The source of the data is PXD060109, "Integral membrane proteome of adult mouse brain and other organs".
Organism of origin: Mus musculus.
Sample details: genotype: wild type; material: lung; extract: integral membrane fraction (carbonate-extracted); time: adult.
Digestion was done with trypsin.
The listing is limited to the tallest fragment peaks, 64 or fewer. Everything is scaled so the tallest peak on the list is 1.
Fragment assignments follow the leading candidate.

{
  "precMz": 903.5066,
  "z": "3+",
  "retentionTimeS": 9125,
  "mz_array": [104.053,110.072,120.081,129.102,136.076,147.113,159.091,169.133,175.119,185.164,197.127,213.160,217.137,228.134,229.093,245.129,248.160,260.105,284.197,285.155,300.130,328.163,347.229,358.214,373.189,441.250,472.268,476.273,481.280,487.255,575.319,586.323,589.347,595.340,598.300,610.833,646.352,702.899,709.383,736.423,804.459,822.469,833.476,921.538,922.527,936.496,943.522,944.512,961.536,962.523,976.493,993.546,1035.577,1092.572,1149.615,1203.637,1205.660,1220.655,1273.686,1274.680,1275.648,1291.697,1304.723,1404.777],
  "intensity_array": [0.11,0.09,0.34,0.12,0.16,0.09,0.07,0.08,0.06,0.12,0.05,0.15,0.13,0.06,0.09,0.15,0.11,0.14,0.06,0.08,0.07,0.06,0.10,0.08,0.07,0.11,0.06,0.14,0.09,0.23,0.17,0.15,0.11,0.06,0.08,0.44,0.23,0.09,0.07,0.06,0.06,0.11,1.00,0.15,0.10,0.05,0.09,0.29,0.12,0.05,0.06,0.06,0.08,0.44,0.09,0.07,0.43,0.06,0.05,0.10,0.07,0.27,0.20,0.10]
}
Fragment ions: 147.113 y1 +K, 248.160 y2 +T, 347.229 y3 +V, 476.273 y4 +E, 589.347 y5 +L, 736.423 y6 +F, 833.476 y7 +P, 961.536 y8 +Q, 1092.572 y9 +M, 1205.660 y10 +I, 1304.723 y11 +V, 228.134 b3 +GGI, 285.155 b4 +G, 481.280 b6 +PV, 709.383 b8 +DL, 822.469 b9 +L, 921.538 b10 +V, 1035.577 b11 +N, 1149.615 b12 +N, 1220.655 b13 +A, 1291.697 b14 +A, 1404.777 b15 +L, 129.102 y1-H2O, 943.522 y8-H2O, 944.512 y8-NH3, 472.268 y8-H2O++, 804.459 b9-H2O, 1203.637 b13-NH3, 1273.686 b14-H2O, 1274.680 b14-NH3, 169.133 int PV-CO, 185.164 int LV-CO, 197.127 int PV, 213.160 int LV, 229.093 int NN, 245.129 int PF, 260.105 int MQ, 284.197 int ALV, 300.130 int NNA, 328.163 int VNN, 358.214 int PFL, 373.189 int IMQ, 487.255 int PFLE, 586.323 int PFLEV, 104.053 imm M, 120.081 imm F
Peptide matches:
#1 GGIGPVDLLVNNAALVIMQPFLEVTK (0.99)
Modified residues: none; Elemental formula: C124H206N30O35S; Calculated monoisotopic mass: 2707.4983 Da; Error: -0.1 ppm; Matched intensity: 77%; Bond coverage: 21 of 25; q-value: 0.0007; From protein: Carbonyl reductase [NADPH] 2 (Cbr2, P08074); Residues: 72-97; Precursor neutral mass: 2707.498 Da; Cleavage: one end was not made by the enzyme; Order taken from the database: G1-I3, P5-V6, D7-L8